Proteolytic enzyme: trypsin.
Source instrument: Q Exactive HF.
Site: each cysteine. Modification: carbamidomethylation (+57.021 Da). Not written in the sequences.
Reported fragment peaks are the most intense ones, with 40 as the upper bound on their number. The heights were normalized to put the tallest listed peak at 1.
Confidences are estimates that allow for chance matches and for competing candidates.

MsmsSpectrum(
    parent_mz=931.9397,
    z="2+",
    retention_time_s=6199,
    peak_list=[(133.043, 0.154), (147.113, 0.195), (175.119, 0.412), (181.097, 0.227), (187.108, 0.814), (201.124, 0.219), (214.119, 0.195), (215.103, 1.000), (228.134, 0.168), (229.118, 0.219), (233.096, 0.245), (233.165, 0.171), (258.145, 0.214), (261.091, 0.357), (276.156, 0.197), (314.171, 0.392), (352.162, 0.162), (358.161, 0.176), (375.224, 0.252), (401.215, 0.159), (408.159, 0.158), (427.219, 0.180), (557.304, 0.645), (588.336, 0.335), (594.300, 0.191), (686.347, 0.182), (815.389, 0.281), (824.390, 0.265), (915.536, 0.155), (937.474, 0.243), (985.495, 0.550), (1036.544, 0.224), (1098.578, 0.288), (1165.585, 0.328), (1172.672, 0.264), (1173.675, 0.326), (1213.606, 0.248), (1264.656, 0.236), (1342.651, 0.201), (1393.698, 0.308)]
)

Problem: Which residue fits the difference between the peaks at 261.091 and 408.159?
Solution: With a residue mass of 147.068, phenylalanine (F) matches the gap of 147.068.

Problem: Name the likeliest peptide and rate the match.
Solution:
#1 EMFLEDLGIEEPGLDR | 0.90

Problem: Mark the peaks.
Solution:
175.119,y1
557.304,y5
686.347,y6
815.389,y7
985.495,y9
1098.578,y10
1213.606,y11
1342.651,y12
261.091,b2
408.159,b3
233.096,a2
358.161,int(LED)

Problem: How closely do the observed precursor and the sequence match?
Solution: The theoretical value, m/z 931.9457, yields a relative error of -6.4 ppm.

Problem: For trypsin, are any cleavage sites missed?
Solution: No missed sites.

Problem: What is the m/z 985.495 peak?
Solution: Peak at m/z 985.495, assigned y9: the last 9 residues (GIEEPGLDR), charge 1+.